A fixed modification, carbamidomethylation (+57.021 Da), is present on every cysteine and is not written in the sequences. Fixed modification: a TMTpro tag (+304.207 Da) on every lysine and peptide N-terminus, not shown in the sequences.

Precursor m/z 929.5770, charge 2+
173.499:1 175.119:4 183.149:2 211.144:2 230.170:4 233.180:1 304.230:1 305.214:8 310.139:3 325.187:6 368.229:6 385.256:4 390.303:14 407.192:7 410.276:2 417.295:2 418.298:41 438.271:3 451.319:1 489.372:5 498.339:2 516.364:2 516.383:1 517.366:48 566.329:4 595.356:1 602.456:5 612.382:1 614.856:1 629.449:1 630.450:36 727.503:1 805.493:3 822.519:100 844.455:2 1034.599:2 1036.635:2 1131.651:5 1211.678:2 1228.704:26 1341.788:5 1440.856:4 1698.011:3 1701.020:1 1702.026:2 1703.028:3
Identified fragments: 175.119 -> y1 | 385.256 -> y3 | 498.339 -> y4 | 612.382 -> y5 | 822.519 -> y7 | 1034.599 -> y9 | 1131.651 -> y10 | 566.329 -> y10 2+ | 1228.704 -> y11 | 614.856 -> y11 2+ | 1341.788 -> y12 | 1440.856 -> y13 | 418.298 -> b1 | 517.366 -> b2 | 630.450 -> b3 | 727.503 -> b4 | 1036.635 -> b7 | 368.229 -> y3-NH3 | 595.356 -> y5-NH3 | 805.493 -> y7-NH3 | 1211.678 -> y11-NH3 | 390.303 -> a1 | 489.372 -> a2 | 602.456 -> a3 | 183.149 -> LP-CO internal | 211.144 -> LP internal | 310.139 -> PPD internal | 325.187 -> PLN internal | 407.192 -> PPPD internal | 438.271 -> PLNL internal | 305.214 -> intact tag
Call: LVLPPPDPLNLPLR
Certainty: confident
Close rivals: n/a
Elemental formula: C82[13C]7H149N19[15N]2O21; Precursor mass error: -1.0 ppm; Share of listed intensity explained: 93%; Bonds covered: 10 of 13; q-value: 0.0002; Protein match: SKI2 subunit of superkiller complex (Skic2, A0ABK0KVJ4); Protein positions: 7-20

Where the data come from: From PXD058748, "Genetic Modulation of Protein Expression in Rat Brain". The analysed material came from Rattus norvegicus. Sample details: material: whole brain. Digestion enzyme: trypsin. Mass spectrometer: Orbitrap Fusion. Fragmentation method: HCD.